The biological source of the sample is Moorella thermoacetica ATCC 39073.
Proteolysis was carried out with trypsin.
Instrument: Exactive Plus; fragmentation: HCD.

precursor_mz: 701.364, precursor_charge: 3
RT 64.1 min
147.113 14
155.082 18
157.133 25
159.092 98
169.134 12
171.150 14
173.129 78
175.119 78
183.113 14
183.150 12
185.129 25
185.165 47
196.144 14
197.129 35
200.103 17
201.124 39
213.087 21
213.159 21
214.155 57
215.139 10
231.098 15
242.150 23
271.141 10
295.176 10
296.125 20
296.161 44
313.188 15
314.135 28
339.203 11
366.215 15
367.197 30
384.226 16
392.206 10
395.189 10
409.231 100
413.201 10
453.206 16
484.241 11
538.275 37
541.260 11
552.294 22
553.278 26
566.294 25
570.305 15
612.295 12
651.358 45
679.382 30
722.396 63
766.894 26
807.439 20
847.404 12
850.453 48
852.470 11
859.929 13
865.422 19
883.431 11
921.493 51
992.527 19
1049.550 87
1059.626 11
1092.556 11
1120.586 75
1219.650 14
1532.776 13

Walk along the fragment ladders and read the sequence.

Precursor m/z = 701.364, charge = 3+, neutral mass = 2101.070 Da.

For the y series, read from the C-terminus and start from water plus a proton (19.018):
y1 175.119: +156.101 = R
y3 409.231: +234.112 = a gap, perhaps A + Y, or F + S, or H + P
y4 538.275: +129.044 = E
y5 651.358: +113.083 = L/I
y6 722.396: +71.038 = A
y7 850.453: +128.057 = Q
y8 921.493: +71.040 = A
y9 992.527: +71.034 = A
y10 1049.550: +57.023 = G
y11 1120.586: +71.036 = A
y12 1219.650: +99.064 = V
y(n) 1532.776: +313.126 = an unread stretch
Taking the last y ion from MH+ leaves 569.30 = an unread stretch

b ladder, read from the N-terminal end, beginning with a proton (1.007):
b2 242.150: +241.143 = a gap, perhaps L/I + Q
b3 313.188: +71.038 = A
b4 384.226: +71.038 = A
b5 570.305: +186.079 = W
b(n) 883.431: +313.126 = an unread stretch

Sequence with mass gaps: [gap 241.143]AAW[gap 313.126]VAGAAQALE[gap 234.112]R. L = Leu or Ile.

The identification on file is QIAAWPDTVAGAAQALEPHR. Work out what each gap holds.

QI weighs 241.143, for the gap of 241.143.
PDT weighs 313.127, for the gap of 313.126.
PH weighs 234.112, for the gap of 234.112.
Whole peptide: calculated 2101.070 Da, measured 2101.070.

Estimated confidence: secure, 99%
Assignments: 157.13 -> internal IA-CO, 159.09 -> imm. W, 173.13 -> internal TV-CO, 175.12 -> y1, 183.11 -> internal TV-H2O, 185.13 -> internal IA, 200.10 -> internal AQ, 201.12 -> internal TV, 213.09 -> internal PD, 214.16 -> a2, 242.15 -> b2, 271.14 -> internal AAQ, 295.18 -> b3-H2O, 296.13 -> internal PDT-H2O, 296.16 -> b3-NH3, 313.19 -> b3, 314.14 -> internal PDT, 366.22 -> b4-H2O, 367.20 -> b4-NH3, 384.23 -> b4, 392.21 -> y3-NH3, 409.23 -> y3, 413.20 -> internal PDTV, 484.24 -> internal PDTVA, 538.28 -> y4, 541.26 -> internal PDTVAG, 552.29 -> b5-H2O, 553.28 -> b5-NH3, 570.31 -> b5, 651.36 -> y5, 722.40 -> y6, 766.89 -> y15++, 850.45 -> y7, 859.93 -> y16++, 865.42 -> b8-H2O, 883.43 -> b8, 921.49 -> y8, 992.53 -> y9, 1049.55 -> y10, 1092.56 -> b11-H2O, 1120.59 -> y11, 1219.65 -> y12, 1532.78 -> y15